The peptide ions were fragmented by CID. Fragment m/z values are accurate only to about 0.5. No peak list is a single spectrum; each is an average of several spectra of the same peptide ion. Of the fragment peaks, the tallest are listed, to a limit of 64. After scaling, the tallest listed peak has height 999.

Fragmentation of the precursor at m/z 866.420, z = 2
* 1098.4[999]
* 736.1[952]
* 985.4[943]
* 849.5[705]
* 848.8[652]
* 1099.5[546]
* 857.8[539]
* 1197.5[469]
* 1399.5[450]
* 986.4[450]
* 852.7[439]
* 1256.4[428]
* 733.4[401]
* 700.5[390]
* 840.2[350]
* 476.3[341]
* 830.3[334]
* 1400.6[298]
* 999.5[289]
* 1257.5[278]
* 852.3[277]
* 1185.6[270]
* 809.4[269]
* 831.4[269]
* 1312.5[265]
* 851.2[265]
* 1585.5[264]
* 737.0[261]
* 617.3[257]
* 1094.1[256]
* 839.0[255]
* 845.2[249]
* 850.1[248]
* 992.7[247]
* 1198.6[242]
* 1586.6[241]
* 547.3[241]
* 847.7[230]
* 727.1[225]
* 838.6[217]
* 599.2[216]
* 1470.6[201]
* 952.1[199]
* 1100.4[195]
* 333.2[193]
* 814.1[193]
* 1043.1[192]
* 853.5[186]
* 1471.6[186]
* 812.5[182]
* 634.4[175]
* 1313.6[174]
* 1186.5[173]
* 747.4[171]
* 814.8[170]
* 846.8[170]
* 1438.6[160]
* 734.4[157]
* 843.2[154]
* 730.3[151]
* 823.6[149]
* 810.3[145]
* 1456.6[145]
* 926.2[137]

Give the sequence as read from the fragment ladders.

With m/z 866.420 and charge 2+, the precursor has a neutral mass of 1730.825 Da.

y ladder, starting at 19.018 for water plus a proton, read from the C-terminus:
y? 476.3: +457.3 = residues left unassigned
y? 547.3: +71.0 = A
y? 733.4: +186.1 = W
y? 985.4: +252.0 = a gap that could be D + H
y? 1098.4: +113.0 = L/I
y? 1197.5: +99.1 = V
y? 1312.5: +115.0 = D
y? 1399.5: +87.0 = S
y? 1470.6: +71.1 = A
MH+ minus the last y ion: 261.2 = a gap that could be F + N, or M(+15.99) + N

The b series is read from the N-terminus and starts from a proton (1.007):
b? 333.2: +332.2 = residues left unassigned
b? 634.4: +301.2 = a gap that could be D + W
b? 747.4: +113.0 = L/I
b? 999.5: +252.1 = a gap that could be D + H
b? 1185.6: +186.1 = W
b? 1256.4: +70.8 = A
b? 1456.6: +200.2 = a gap that could be A + E, or C + P, or L/I + S, or T + V
b? 1585.5: +128.9 = E
From the last b ion to the whole peptide (MH+ - H2O): 128.3 = K/Q

Together the steps give (261.2 Da)ASDVL(252.1 Da)WA(200.2 Da)E(K/Q), with each open stretch written as its mass. Read L as L or I.

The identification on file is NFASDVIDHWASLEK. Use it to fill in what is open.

Gap 261.2 -> NF (261.111)
Gap 252.1 -> DH (252.086)
Gap 200.2 -> SL (200.116)
Total: 1730.826 Da calculated, 1730.825 Da from the precursor.

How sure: almost certain
Peak assignments:
b3	333.2
y4	476.3
y5	547.3
y10++	599.2
b6-NH3	617.3
b6	634.4
y12++	700.5
b7-NH3	730.3
y6	733.4
y6 M+1	734.4
y13++	736.1
b7	747.4
y14++	809.4
b8-NH3	845.2
y7-H2O	852.3
precursor-H2O++	857.8
y8	985.4
y8 M+1	986.4
b9	999.5
y9	1098.4
y9 M+1	1099.5
b10	1185.6
b10 M+1	1186.5
y10	1197.5
y10 M+1	1198.6
b11	1256.4
b11 M+1	1257.5
y11	1312.5
y11 M+1	1313.6
y12	1399.5
y12 M+1	1400.6
b13-H2O	1438.6
b13	1456.6
y13	1470.6
y13 M+1	1471.6
b14	1585.5
b14 M+1	1586.6